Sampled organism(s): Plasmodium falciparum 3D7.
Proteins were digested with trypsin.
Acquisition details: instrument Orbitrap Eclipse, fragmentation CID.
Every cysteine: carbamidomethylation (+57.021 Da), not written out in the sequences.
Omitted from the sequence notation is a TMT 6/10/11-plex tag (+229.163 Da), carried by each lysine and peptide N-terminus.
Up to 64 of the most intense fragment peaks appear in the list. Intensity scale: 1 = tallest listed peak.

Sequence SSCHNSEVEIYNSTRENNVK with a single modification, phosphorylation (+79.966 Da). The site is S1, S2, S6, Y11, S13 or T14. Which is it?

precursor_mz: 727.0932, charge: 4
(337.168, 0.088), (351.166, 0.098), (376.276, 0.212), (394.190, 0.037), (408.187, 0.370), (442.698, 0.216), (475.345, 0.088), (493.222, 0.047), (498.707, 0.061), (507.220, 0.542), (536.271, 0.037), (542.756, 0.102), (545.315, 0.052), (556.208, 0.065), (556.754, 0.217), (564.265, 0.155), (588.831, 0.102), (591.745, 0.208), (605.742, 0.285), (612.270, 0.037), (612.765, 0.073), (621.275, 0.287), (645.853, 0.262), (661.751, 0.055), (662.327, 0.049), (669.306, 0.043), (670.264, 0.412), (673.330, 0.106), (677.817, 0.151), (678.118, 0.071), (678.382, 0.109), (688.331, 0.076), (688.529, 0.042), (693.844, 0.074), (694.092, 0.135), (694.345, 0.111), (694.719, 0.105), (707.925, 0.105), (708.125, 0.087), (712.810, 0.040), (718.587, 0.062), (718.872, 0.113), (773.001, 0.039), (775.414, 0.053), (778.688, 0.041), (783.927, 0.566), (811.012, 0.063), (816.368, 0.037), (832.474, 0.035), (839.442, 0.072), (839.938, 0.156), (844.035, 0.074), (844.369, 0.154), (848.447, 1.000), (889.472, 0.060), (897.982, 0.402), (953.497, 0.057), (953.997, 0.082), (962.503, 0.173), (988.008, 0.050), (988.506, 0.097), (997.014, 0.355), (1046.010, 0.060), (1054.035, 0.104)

Ion(s) b4^2 at 351.166, b5^2 at 408.187 and b3 at 564.265: match for S6, no match for S2. The ions b4^2 at 351.166, b5^2 at 408.187 and b3 at 564.265 fit S6 and not S1. S6 fits b9^2 at 670.264, y11^2 at 783.927 and y12^2 at 848.447; the alternative, Y11, fails to. site: S6 | peptide: SSCHNS(+79.97)EVEIYNSTRENNVK.

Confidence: high
Assigned peaks:
y12^2	848.447
y11^2	783.927
b7-98^2	507.220
b9^2	670.264
y13^2	897.982
b5^2	408.187
y15-98^2	997.014
b9-98^2	621.275
b8^2	605.742
y9^2	645.853
b8-98^2	556.754
b6-98^2	442.698
y1	376.276
y14^2	962.503
y12-17^2	839.938
b3	564.265
b19^3 isotope	844.369
b10-98^2	677.817
y10-17^2	718.872
y16-98^2	1054.035
y8^2	588.831
b4^2	351.166
y2	475.345
y14-17^2	953.997
b19^3	844.035
y12-18^2	839.442
b7^2	556.208
b18^3	811.012
y15^2	1046.010
y13-17^2	889.472
y14-18^2	953.497
b9-17^2	661.751
y11-17^2	775.414
y7^2	545.315
b17^3	773.001
b12-98^2	816.368
a3	536.271
y5	832.474